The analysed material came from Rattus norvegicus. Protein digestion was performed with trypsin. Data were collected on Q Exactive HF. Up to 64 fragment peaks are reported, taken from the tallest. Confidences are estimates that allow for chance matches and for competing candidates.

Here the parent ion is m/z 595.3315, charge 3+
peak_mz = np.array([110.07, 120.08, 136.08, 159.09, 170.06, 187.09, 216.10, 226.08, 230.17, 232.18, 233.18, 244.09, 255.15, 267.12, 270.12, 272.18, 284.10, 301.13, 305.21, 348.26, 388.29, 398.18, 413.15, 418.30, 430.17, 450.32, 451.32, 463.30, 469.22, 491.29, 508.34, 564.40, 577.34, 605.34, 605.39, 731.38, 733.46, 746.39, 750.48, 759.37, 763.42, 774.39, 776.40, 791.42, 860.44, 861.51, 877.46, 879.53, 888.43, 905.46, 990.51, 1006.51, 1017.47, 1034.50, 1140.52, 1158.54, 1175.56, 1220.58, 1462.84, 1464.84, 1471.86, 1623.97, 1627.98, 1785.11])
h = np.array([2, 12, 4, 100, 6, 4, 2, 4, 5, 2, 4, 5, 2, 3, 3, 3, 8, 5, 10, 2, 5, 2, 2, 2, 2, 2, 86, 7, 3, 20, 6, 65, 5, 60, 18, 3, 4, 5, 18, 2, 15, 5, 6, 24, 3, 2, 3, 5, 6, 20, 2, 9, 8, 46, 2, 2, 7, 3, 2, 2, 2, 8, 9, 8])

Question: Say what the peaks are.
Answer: {"immonium W": 159.09, "internal NE-CO": 216.10, "internal NE-H2O": 226.08, "internal NE": 244.09, "internal NW": 301.13, "tag ion": 305.21, "internal WNE": 430.17, "y1": 451.32, "a1": 463.30, "b1": 491.29, "y2": 564.40, "a2": 577.34, "b2": 605.34, "y3-NH3": 733.46, "y3": 750.48, "a3": 763.42, "b3-NH3": 774.39, "b3": 791.42, "y4-H2O": 861.51, "a4": 877.46, "y4": 879.53, "b4-NH3": 888.43, "b4": 905.46, "a5": 1006.51, "b5-NH3": 1017.47, "b5": 1034.50, "b6": 1220.58}

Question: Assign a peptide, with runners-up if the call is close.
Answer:
  [TMTpro]-WNWNEWLK[TMTpro] - 0.99

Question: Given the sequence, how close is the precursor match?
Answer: Error +1.3 ppm vs. calculated m/z 595.3307.

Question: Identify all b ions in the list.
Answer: b1, b2, b3, b4, b5 and b6.

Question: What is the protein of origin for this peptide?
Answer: Phosphatidylinositol 3-kinase catalytic subunit type 3 (Pik3c3, O88763), residues 85 to 92.